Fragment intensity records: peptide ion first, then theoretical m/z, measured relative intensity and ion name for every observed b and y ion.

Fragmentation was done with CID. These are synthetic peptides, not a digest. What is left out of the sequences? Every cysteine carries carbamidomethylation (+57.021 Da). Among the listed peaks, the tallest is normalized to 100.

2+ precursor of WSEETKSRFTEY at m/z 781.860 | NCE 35
Peak: 274.119 / 5 (b2)
Peak: 311.124 / 3 (y2)
Peak: 381.177 / 1 (b6^2+)
Peak: 403.161 / 5 (b3)
Peak: 412.171 / 3 (y3)
Peak: 502.743 / 5 (b8^2+)
Peak: 516.261 / 5 (y8^2+)
Peak: 532.204 / 9 (b4)
Peak: 559.240 / 5 (y4)
Peak: 580.783 / 7 (y9^2+)
Peak: 626.801 / 13 (b10^2+)
Peak: 633.251 / 7 (b5)
Peak: 645.304 / 30 (y10^2+)
Peak: 688.820 / 48 (y11^2+)
Peak: 691.323 / 100 (b11^2+)
Peak: 715.341 / 21 (y5)
Peak: 761.346 / 10 (b6)
Peak: 802.373 / 66 (y6)
Peak: 848.378 / 7 (b7)
Peak: 930.468 / 33 (y7)
Peak: 1004.480 / 16 (b8)
Peak: 1031.516 / 41 (y8)
Peak: 1151.548 / 15 (b9)
Peak: 1160.558 / 18 (y9)
Peak: 1252.596 / 5 (b10)
Peak: 1289.601 / 12 (y10)
Peak: 1376.633 / 7 (y11)
Peak: 1381.638 / 1 (b11)

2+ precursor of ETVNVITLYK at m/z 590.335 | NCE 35
Peak: 231.098 / 2 (b2)
Peak: 310.176 / 17 (y2)
Peak: 319.200 / 1 (y5^2+)
Peak: 330.166 / 2 (b3)
Peak: 368.734 / 1 (y6^2+)
Peak: 423.260 / 10 (y3)
Peak: 425.755 / 1 (y7^2+)
Peak: 444.209 / 1 (b4)
Peak: 475.289 / 7 (y8^2+)
Peak: 524.308 / 64 (y4)
Peak: 543.277 / 6 (b5)
Peak: 637.392 / 100 (y5)
Peak: 656.361 / 4 (b6)
Peak: 736.460 / 16 (y6)
Peak: 757.409 / 1 (b7)
Peak: 850.503 / 23 (y7)
Peak: 870.493 / 1 (b8)
Peak: 949.572 / 12 (y8)
Peak: 1033.556 / 6 (b9)
Peak: 1050.619 / 1 (y9)

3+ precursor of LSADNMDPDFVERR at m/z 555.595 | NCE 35
Peak: 166.114 / 1 (y2^2+)
Peak: 175.119 / 1 (y1)
Peak: 201.123 / 6 (b2)
Peak: 272.160 / 1 (b3)
Peak: 280.169 / 1 (y4^2+)
Peak: 331.220 / 1 (y2)
Peak: 353.703 / 4 (y5^2+)
Peak: 387.187 / 3 (b4)
Peak: 411.217 / 1 (y6^2+)
Peak: 459.743 / 34 (y7^2+)
Peak: 460.263 / 34 (y3)
Peak: 501.230 / 2 (b5)
Peak: 517.257 / 7 (y8^2+)
Peak: 559.331 / 1 (y4)
Peak: 582.777 / 10 (y9^2+)
Peak: 632.271 / 1 (b6)
Peak: 639.798 / 10 (y10^2+)
Peak: 697.312 / 15 (y11^2+)
Peak: 706.399 / 1 (y5)
Peak: 732.830 / 100 (y12^2+)
Peak: 745.833 / 1 (b13^2+)
Peak: 747.298 / 5 (b7)
Peak: 776.346 / 51 (y13^2+)
Peak: 821.426 / 1 (y6)
Peak: 844.351 / 1 (b8)
Peak: 918.479 / 1 (y7)
Peak: 959.378 / 1 (b9)
Peak: 1033.506 / 1 (y8)
Peak: 1106.446 / 1 (b10)
Peak: 1205.514 / 1 (b11)
Peak: 1334.557 / 1 (b12)

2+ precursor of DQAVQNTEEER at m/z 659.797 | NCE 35
Peak: 244.093 / 31 (b2)
Peak: 304.162 / 7 (y2)
Peak: 315.130 / 48 (b3)
Peak: 414.198 / 41 (b4)
Peak: 433.204 / 11 (y3)
Peak: 453.202 / 2 (y7^2+)
Peak: 502.736 / 1 (y8^2+)
Peak: 538.254 / 6 (y9^2+)
Peak: 542.257 / 10 (b5)
Peak: 562.247 / 10 (y4)
Peak: 602.284 / 3 (y10^2+)
Peak: 663.294 / 1 (y5)
Peak: 757.348 / 4 (b7)
Peak: 777.337 / 39 (y6)
Peak: 886.390 / 4 (b8)
Peak: 905.396 / 100 (y7)
Peak: 1004.464 / 32 (y8)
Peak: 1015.433 / 4 (b9)
Peak: 1075.501 / 39 (y9)
Peak: 1144.475 / 3 (b10)

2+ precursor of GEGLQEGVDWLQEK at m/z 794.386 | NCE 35
Peak: 244.093 / 5 (b3)
Peak: 276.155 / 5 (y2)
Peak: 357.177 / 6 (b4)
Peak: 404.214 / 16 (y3)
Peak: 485.235 / 11 (b5)
Peak: 487.751 / 1 (y8^2+)
Peak: 517.298 / 21 (y4)
Peak: 552.272 / 1 (y9^2+)
Peak: 614.278 / 18 (b6)
Peak: 616.301 / 10 (y10^2+)
Peak: 671.299 / 3 (b7)
Peak: 672.843 / 7 (y11^2+)
Peak: 701.354 / 13 (y12^2+)
Peak: 703.377 / 37 (y5)
Peak: 765.875 / 1 (y13^2+)
Peak: 770.368 / 27 (b8)
Peak: 818.404 / 77 (y6)
Peak: 885.395 / 26 (b9)
Peak: 917.473 / 15 (y7)
Peak: 974.494 / 100 (y8)
Peak: 1071.474 / 16 (b10)
Peak: 1103.537 / 66 (y9)
Peak: 1184.558 / 19 (b11)
Peak: 1231.595 / 32 (y10)
Peak: 1312.617 / 10 (b12)
Peak: 1344.679 / 1 (y11)
Peak: 1401.701 / 3 (y12)
Peak: 1441.659 / 11 (b13)

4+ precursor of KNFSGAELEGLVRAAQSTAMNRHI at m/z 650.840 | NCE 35
Peak: 213.135 / 1 (y3^2+)
Peak: 224.120 / 1 (y5^3+)
Peak: 239.126 / 1 (b4^2+)
Peak: 243.145 / 4 (b2)
Peak: 247.799 / 1 (y6^3+)
Peak: 269.161 / 3 (y2)
Peak: 270.156 / 2 (y4^2+)
Peak: 281.482 / 1 (y7^3+)
Peak: 303.156 / 1 (b6^2+)
Peak: 310.492 / 1 (y8^3+)
Peak: 335.676 / 4 (y5^2+)
Peak: 353.178 / 1 (y9^3+)
Peak: 367.677 / 2 (b7^2+)
Peak: 371.195 / 7 (y6^2+)
Peak: 376.857 / 1 (y10^3+)
Peak: 390.214 / 2 (b3)
Peak: 400.536 / 1 (y11^3+)
Peak: 421.719 / 4 (y7^2+)
Peak: 424.219 / 3 (b8^2+)
Peak: 425.262 / 3 (y3)
Peak: 452.570 / 1 (y12^3+)
Peak: 465.235 / 6 (y8^2+)
Peak: 467.921 / 3 (b13^3+)
Peak: 477.246 / 3 (b4)
Peak: 485.593 / 2 (y13^3+)
Peak: 488.740 / 4 (b9^2+)
Peak: 491.600 / 2 (b14^3+)
Peak: 515.279 / 4 (b15^3+)
Peak: 517.251 / 5 (b10^2+)
Peak: 523.288 / 4 (y14^3+)
Peak: 529.264 / 6 (y9^2+)
Peak: 534.267 / 4 (b5)
Peak: 539.305 / 18 (y4)
Peak: 542.295 / 21 (y15^3+)
Peak: 564.783 / 6 (y10^2+)
Peak: 573.793 / 6 (b11^2+)
Peak: 585.309 / 21 (y16^3+)
Peak: 586.976 / 11 (b17^3+)
Peak: 600.301 / 7 (y11^2+)
Peak: 605.304 / 10 (b6)
Peak: 620.659 / 9 (b18^3+)
Peak: 623.004 / 34 (y17^3+)
Peak: 623.327 / 31 (b12^2+)
Peak: 644.338 / 1 (b19^3+)
Peak: 666.018 / 5 (y18^3+)
Peak: 670.345 / 31 (y5)
Peak: 678.352 / 8 (y12^2+)
Peak: 689.697 / 3 (y19^3+)
Peak: 701.378 / 6 (b13^2+)
Peak: 708.704 / 17 (y20^3+)
Peak: 727.886 / 19 (y13^2+)
Peak: 734.347 / 24 (b7)
Peak: 736.896 / 5 (b14^2+)
Peak: 737.715 / 32 (y21^3+)
Peak: 741.382 / 27 (y6)
Peak: 772.415 / 22 (b15^2+)
Peak: 778.066 / 17 (b22^3+)
Peak: 784.428 / 10 (y14^2+)
Peak: 786.738 / 31 (y22^3+)
Peak: 812.939 / 79 (y15^2+)
Peak: 823.752 / 68 (b23^3+)
Peak: 824.752 / 100 (y23^3+)
Peak: 836.444 / 22 (b16^2+)
Peak: 842.430 / 9 (y7)
Peak: 847.431 / 13 (b8)
Peak: 877.460 / 39 (y16^2+)
Peak: 879.960 / 6 (b17^2+)
Peak: 929.462 / 8 (y8)
Peak: 930.484 / 12 (b18^2+)
Peak: 934.002 / 20 (y17^2+)
Peak: 966.003 / 12 (b19^2+)
Peak: 976.473 / 5 (b9)
Peak: 998.523 / 11 (y18^2+)
Peak: 1031.523 / 2 (b20^2+)
Peak: 1033.495 / 6 (b10)
Peak: 1057.521 / 6 (y9)
Peak: 1062.553 / 13 (y20^2+)
Peak: 1088.544 / 2 (b21^2+)
Peak: 1106.069 / 27 (y21^2+)
Peak: 1128.558 / 1 (y10)
Peak: 1146.579 / 2 (b11)
Peak: 1166.595 / 1 (b22^2+)
Peak: 1179.603 / 1 (y22^2+)
Peak: 1199.595 / 1 (y11)
Peak: 1245.647 / 1 (b12)
Peak: 1401.749 / 1 (b13)
Peak: 1454.765 / 1 (y13)
Peak: 1472.786 / 1 (b14)
Peak: 1543.823 / 1 (b15)

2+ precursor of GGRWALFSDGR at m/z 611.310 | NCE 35
Peak: 175.119 / 1 (y1)
Peak: 232.140 / 50 (y2)
Peak: 264.638 / 1 (b5^2+)
Peak: 271.151 / 5 (b3)
Peak: 291.138 / 1 (y5^2+)
Peak: 321.180 / 1 (b6^2+)
Peak: 347.167 / 2 (y3)
Peak: 383.198 / 1 (y7^2+)
Peak: 394.714 / 1 (b7^2+)
Peak: 434.199 / 2 (y4)
Peak: 438.230 / 1 (b8^2+)
Peak: 457.231 / 2 (b4)
Peak: 476.238 / 1 (y8^2+)
Peak: 495.743 / 1 (b9^2+)
Peak: 524.254 / 1 (b10^2+)
Peak: 528.268 / 2 (b5)
Peak: 554.288 / 1 (y9^2+)
Peak: 581.268 / 8 (y5)
Peak: 582.799 / 6 (y10^2+)
Peak: 641.352 / 4 (b6)
Peak: 694.352 / 8 (y6)
Peak: 765.389 / 6 (y7)
Peak: 788.420 / 6 (b7)
Peak: 875.452 / 2 (b8)
Peak: 951.468 / 13 (y8)
Peak: 990.479 / 100 (b9)
Peak: 1047.501 / 3 (b10)

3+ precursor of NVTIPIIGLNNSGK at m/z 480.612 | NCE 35
Peak: 147.113 / 3 (y1)
Peak: 203.108 / 1 (y4^2+)
Peak: 204.134 / 1 (y2)
Peak: 214.119 / 21 (b2)
Peak: 260.130 / 1 (y5^2+)
Peak: 291.166 / 1 (y3)
Peak: 315.166 / 1 (b3)
Peak: 316.672 / 2 (y6^2+)
Peak: 345.182 / 9 (y7^2+)
Peak: 401.725 / 20 (y8^2+)
Peak: 405.209 / 20 (y4)
Peak: 428.250 / 8 (b4)
Peak: 458.267 / 7 (y9^2+)
Peak: 506.793 / 27 (y10^2+)
Peak: 519.252 / 17 (y5)
Peak: 525.303 / 6 (b5)
Peak: 563.335 / 5 (y11^2+)
Peak: 613.859 / 100 (y12^2+)
Peak: 632.336 / 8 (y6)
Peak: 638.387 / 26 (b6)
Peak: 663.393 / 3 (y13^2+)
Peak: 689.358 / 30 (y7)
Peak: 751.471 / 5 (b7)
Peak: 802.442 / 6 (y8)
Peak: 808.493 / 9 (b8)
Peak: 921.577 / 1 (b9)
Peak: 1012.579 / 2 (y10)
Peak: 1035.620 / 1 (b10)

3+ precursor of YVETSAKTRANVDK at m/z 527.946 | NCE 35
Peak: 181.108 / 1 (y3^2+)
Peak: 238.129 / 1 (y4^2+)
Peak: 262.140 / 1 (y2)
Peak: 263.139 / 10 (b2)
Peak: 351.698 / 1 (y6^2+)
Peak: 361.208 / 1 (y3)
Peak: 390.200 / 1 (b7^2+)
Peak: 392.182 / 1 (b3)
Peak: 402.222 / 1 (y7^2+)
Peak: 440.724 / 2 (b8^2+)
Peak: 466.270 / 1 (y8^2+)
Peak: 475.251 / 1 (y4)
Peak: 493.229 / 1 (b4)
Peak: 501.788 / 2 (y9^2+)
Peak: 518.775 / 1 (b9^2+)
Peak: 545.304 / 6 (y10^2+)
Peak: 546.288 / 2 (y5)
Peak: 554.293 / 1 (b10^2+)
Peak: 595.828 / 15 (y11^2+)
Peak: 611.315 / 1 (b11^2+)
Peak: 651.298 / 17 (b6)
Peak: 660.349 / 87 (y12^2+)
Peak: 660.849 / 100 (b12^2+)
Peak: 702.389 / 1 (y6)
Peak: 709.884 / 18 (y13^2+)
Peak: 718.362 / 20 (b13^2+)
Peak: 779.393 / 1 (b7)
Peak: 803.437 / 1 (y7)
Peak: 880.441 / 1 (b8)
Peak: 931.532 / 1 (y8)
Peak: 1002.569 / 1 (y9)
Peak: 1036.542 / 1 (b9)
Peak: 1089.601 / 1 (y10)
Peak: 1107.579 / 1 (b10)